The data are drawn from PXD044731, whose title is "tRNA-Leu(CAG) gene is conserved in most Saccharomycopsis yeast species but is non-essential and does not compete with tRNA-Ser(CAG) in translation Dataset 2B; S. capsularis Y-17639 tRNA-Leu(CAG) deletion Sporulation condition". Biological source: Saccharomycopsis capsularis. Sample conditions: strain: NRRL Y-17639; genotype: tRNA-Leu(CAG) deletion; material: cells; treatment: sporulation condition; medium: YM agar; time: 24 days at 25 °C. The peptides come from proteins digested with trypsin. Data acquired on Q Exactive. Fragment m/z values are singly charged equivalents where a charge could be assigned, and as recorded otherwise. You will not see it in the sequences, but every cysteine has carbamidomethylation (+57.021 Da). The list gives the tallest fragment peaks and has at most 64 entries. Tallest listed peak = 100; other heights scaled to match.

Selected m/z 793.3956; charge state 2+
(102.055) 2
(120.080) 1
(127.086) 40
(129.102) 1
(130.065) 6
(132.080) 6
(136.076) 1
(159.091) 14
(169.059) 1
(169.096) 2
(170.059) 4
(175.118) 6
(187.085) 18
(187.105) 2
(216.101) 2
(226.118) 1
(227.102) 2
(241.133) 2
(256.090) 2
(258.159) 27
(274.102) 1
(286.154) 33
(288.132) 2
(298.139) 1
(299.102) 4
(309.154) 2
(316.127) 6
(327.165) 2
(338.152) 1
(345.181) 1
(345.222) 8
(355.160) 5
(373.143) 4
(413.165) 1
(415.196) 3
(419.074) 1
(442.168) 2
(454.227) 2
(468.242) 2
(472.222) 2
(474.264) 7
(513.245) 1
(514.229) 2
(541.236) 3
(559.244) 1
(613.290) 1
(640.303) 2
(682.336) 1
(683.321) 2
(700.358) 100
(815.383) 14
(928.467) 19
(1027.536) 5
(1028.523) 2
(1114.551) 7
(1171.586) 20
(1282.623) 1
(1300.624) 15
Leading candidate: VWEGSVLDPEEGIR
Estimated confidence: 99%
Close rivals: none in contention
Modified residues: none | Elemental formula: C70H108N18O24 | Intensity explained: 70% | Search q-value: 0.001 | Specificity: one end was not made by the enzyme
Peak assignments: y1 175.118 | y3 345.222 | y4 474.264 | y6 700.358 | y7 815.383 | y8 928.467 | y9 1027.536 | y11 1171.586 | y12 1300.624 | b2 286.154 | b3 415.196 | b4 472.222 | b5 559.244 | y12-H2O 1282.623 | b5-H2O 541.236 | b6-H2O 640.303 | a2 258.159 | internal-SV-H2O 169.096 | internal-SV 187.105 | internal-PE 227.102 | internal-EGS-H2O 256.090 | internal-EGS 274.102 | internal-WE-CO 288.132 | internal-WE 316.127 | internal-PEEG 413.165 | immonium E 102.055 | immonium W 159.091